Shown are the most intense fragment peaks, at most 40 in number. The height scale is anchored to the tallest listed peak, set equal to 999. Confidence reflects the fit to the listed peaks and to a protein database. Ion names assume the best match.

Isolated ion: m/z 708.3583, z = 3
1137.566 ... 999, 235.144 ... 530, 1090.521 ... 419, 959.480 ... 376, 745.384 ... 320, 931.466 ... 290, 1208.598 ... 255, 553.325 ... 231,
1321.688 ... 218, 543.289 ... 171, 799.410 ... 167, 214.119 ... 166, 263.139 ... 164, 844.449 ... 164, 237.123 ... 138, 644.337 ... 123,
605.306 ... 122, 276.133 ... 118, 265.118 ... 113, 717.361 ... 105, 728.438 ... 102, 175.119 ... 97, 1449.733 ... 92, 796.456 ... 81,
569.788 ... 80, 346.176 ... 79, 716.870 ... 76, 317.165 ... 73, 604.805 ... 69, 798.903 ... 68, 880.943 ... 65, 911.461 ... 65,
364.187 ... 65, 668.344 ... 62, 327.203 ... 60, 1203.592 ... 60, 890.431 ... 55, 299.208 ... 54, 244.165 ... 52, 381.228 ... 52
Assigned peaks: 175.119 (y1), 235.144 (a2), 237.123 (int(TY-CO)), 263.139 (b2), 265.118 (int(TY)), 276.133 (int(FQ)), 346.176 (b3-H2O), 364.187 (b3), 553.325 (y4), 604.805 (y10 2+), 668.344 (y5), 716.870 (y12-NH3 2+), 796.456 (y6), 798.903 (y13 2+), 911.461 (y7), 1137.566 (y9), 1208.598 (y10), 1321.688 (y11), 1449.733 (y12)
Leading candidate: YVTYFQLAPEDKDHQLR (high, 99%)
Calculated monoisotopic mass: 2122.0484 Da; Explained intensity: 53%; Bonds covered: 12 of 16; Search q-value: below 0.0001; Protein: beta-galactosidase (SMACR_06980, A0A8S8ZLJ7); Protein positions: 125-141; Species: Sordaria macrospora; Order not shown by the fragments: Y1-V2, P9-E10, H14-L16
Looks chimeric with: GGVIMDVTTPAEAR, charge 2, m/z 708.86; its peaks: 214.119 (b3), 327.203 (b4), 543.289 (y5), 644.337 (y6), 745.384 (y7), 844.449 (y8), 959.480 (y9), 1090.521 (y10)

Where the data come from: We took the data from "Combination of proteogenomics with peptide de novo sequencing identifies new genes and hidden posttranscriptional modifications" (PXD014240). Derived from Sordaria macrospora. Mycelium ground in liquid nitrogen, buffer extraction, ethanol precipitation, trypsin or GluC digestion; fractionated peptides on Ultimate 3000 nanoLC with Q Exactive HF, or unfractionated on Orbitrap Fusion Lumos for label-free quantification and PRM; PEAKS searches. Sample details: strain: R19027 (wild type); genotype: wild type; genome: PRJNA391581; material: mycelium; time: 7 days; medium: BMM liquid medium; method: trypsin digestion, pH 8. Proteins were proteolysed with trypsin.